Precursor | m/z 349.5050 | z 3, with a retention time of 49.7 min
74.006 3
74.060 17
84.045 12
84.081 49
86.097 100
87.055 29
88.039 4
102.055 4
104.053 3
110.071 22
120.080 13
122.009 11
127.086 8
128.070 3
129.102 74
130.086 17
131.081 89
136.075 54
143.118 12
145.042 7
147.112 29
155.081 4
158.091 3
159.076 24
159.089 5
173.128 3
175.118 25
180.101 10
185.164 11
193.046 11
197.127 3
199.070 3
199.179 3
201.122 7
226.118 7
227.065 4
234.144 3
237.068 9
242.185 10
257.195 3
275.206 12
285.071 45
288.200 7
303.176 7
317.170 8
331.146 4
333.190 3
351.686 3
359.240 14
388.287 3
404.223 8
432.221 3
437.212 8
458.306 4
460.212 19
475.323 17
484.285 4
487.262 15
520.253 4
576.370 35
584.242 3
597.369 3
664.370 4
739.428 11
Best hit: SAC[+45.9877]YTSLKK, probability 0.99
Modifications: methylthio (MMTS) blocking on C3
Elemental formula: C44H75N11O14S2
Explained intensity: 58%
Backbone bonds with an ion: 7 of 8
From protein: Heat shock protein STI1 (STI1, P15705)
Position in protein: 47-55
Taxon: Saccharomyces cerevisiae
Ion assignments:
* 86.097 = L/I immonium
* 131.081 = a2
* 129.102 = y1-H2O
* 136.075 = Y immonium
* 84.081 = K-NH3 immonium
* 576.370 = y5
* 147.112 = y1
* 159.076 = b2
* 130.086 = y1-NH3
* 475.323 = y4
* 74.060 = y1 2+
* 275.206 = y2
* 739.428 = y6
* 242.185 = int. LK
* 201.122 = int. SL
* 173.128 = int. SL-CO
* 388.287 = y3
* 257.195 = y2-H2O

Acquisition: The sample was obtained from Saccharomyces cerevisiae. Peptides were generated by digestion with trypsin. The mass spectrometer used for acquisition was Q Exactive.